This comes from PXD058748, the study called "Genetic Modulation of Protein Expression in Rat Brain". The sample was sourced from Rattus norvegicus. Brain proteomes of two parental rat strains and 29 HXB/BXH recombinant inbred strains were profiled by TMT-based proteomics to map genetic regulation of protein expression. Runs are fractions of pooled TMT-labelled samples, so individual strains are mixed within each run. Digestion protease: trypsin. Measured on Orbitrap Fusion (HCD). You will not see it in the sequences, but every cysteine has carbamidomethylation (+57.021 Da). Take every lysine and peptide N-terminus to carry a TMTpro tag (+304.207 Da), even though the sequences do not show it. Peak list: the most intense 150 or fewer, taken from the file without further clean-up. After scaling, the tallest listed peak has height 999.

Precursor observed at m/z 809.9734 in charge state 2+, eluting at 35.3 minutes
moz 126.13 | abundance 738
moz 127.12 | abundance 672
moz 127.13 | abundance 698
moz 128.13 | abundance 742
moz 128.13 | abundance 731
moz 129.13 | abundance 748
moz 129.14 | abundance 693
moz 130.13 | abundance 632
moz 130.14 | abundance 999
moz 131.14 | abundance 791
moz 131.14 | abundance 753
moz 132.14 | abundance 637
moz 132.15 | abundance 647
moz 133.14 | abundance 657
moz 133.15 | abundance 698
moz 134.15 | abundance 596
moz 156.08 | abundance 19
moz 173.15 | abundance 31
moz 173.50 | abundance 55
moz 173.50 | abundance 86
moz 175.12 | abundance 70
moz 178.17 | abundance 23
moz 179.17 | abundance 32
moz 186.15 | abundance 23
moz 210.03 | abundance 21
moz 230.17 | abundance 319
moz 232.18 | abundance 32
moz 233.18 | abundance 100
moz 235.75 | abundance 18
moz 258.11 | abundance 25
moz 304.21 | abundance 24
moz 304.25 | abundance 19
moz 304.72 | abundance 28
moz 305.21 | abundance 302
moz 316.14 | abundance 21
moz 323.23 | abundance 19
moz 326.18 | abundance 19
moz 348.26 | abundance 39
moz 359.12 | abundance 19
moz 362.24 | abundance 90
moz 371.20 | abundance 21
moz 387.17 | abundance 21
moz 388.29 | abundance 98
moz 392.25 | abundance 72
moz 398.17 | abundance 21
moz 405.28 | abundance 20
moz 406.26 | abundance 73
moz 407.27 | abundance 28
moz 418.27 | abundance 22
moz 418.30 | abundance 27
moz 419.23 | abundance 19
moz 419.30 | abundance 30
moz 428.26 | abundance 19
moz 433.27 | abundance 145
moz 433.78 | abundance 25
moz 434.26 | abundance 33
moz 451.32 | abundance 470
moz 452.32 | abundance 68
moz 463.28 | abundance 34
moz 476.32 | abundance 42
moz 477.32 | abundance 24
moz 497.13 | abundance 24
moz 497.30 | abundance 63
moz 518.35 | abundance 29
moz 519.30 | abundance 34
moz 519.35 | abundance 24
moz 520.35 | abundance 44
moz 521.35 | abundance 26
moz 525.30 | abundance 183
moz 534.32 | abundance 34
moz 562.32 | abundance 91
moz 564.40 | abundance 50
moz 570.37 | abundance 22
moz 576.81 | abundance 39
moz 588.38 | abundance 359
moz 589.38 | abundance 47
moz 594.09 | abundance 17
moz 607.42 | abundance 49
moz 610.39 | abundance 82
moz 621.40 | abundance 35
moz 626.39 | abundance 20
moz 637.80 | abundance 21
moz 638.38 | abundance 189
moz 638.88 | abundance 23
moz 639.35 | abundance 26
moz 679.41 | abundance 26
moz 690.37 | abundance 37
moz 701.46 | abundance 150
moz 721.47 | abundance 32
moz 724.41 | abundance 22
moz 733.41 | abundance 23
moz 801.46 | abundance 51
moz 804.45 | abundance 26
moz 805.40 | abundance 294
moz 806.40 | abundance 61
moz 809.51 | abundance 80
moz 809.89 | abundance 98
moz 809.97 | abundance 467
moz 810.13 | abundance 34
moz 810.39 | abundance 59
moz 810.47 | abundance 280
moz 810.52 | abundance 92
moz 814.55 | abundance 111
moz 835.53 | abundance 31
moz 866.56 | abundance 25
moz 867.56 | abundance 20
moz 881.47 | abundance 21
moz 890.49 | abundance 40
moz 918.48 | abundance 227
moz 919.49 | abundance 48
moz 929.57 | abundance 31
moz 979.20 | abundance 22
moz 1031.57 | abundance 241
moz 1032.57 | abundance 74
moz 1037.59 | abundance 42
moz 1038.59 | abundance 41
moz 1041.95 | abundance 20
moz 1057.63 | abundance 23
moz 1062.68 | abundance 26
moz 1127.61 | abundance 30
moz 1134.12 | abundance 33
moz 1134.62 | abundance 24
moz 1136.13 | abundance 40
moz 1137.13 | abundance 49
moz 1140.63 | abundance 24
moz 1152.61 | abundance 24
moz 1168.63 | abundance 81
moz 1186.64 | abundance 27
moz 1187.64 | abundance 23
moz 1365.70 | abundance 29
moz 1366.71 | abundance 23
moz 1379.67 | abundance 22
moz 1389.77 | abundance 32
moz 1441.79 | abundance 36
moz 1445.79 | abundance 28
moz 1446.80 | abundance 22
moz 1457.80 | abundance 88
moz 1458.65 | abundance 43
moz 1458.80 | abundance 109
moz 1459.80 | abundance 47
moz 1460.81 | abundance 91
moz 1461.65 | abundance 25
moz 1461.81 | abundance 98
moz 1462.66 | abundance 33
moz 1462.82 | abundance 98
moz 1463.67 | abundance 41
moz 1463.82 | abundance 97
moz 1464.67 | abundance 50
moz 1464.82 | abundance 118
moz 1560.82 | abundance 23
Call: QEQDLLHK, 0.99
Modified residues: only the fixed ones; Formula: C59[13C]14H121N15[15N]4O21; Calculated monoisotopic mass: 1617.9336 Da; Precursor mass error: -0.8 ppm; Matched intensity: 76%; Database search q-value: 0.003; From protein: Myb-binding protein 1A (Mybbp1a, O35821); Location: 865-872; Observed mass: 1617.932 Da; Order not shown by the fragments: none
Matched peaks: 126.13 is reporter ion | 127.12 is reporter ion | 127.13 is reporter ion | 128.13 is reporter ion | 128.13 is reporter ion | 129.13 is reporter ion | 129.14 is reporter ion | 130.13 is reporter ion | 130.14 is reporter ion | 131.14 is reporter ion | 131.14 is reporter ion | 132.14 is reporter ion | 132.15 is reporter ion | 133.14 is reporter ion | 133.15 is reporter ion | 134.15 is reporter ion | 305.21 is cleaved tag | 405.28 is a1+ | 433.27 is b1+ | 451.32 is y1+ | 452.32 is y1+ M+1 | 534.32 is a2+ | 562.32 is b2+ | 570.37 is y2-H2O+ | 588.38 is y2+ | 589.38 is y2+ M+1 | 690.37 is b3+ | 701.46 is y3+ | 801.46 is prec-NH3++ | 805.40 is b4+ | 806.40 is b4+ M+1 | 809.97 is prec++ | 810.47 is prec++ M+1 | 814.55 is y4+ | 890.49 is a5+ | 918.48 is b5+ | 919.49 is b5+ M+1 | 929.57 is y5+ | 1031.57 is b6+ | 1032.57 is b6+ M+1 | 1057.63 is y6+ | 1140.63 is a7+ | 1168.63 is b7+
Looks chimeric with: KEPVPDDSDLDRK, charge 3, m/z 809.46; its peaks: 607.42 is y2+ | 835.53 is y4+ | 866.56 is b2+ | 1037.59 is y6+ | 1062.68 is b4+ | 1152.61 is y7+ | 1560.82 is y11+